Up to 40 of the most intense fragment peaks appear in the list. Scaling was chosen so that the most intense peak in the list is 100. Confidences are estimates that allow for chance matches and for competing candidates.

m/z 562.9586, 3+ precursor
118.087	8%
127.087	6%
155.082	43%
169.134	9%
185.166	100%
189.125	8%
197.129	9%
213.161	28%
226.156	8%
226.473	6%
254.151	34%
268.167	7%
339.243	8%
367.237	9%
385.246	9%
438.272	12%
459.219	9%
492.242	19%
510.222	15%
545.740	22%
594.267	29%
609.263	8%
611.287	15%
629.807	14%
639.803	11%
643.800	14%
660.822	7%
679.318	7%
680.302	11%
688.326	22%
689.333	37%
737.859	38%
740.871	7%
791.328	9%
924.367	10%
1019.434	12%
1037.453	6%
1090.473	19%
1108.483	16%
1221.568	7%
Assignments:
m/z 118.087: y1 +V
m/z 189.125: y2 +A
m/z 385.246: y4 +PV
m/z 609.263: y6 +D[Cation:Ca]A
m/z 680.302: y7 +A
m/z 924.367: y9 +DE
m/z 1037.453: y10 +L
m/z 1108.483: y11 +A
m/z 1221.568: y12 +I
m/z 492.242: y15³⁺ +PGV
m/z 213.161: b2 +VL
m/z 367.237: b4 +PG
m/z 791.328: y8-H2O
m/z 1019.434: y10-H2O
m/z 1090.473: y11-H2O
m/z 185.166: a2
m/z 339.243: a4
m/z 254.151: int PGV
m/z 268.167: int LPG
m/z 438.272: int PGVIA
ID: VLPGVIALDEADAPVAV + a calcium ion in place of two protons (+37.947 Da) (site open) 0.90
Measured neutral mass: 1685.854 Da

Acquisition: The peptides come from proteins digested with trypsin. Fragmentation: HCD.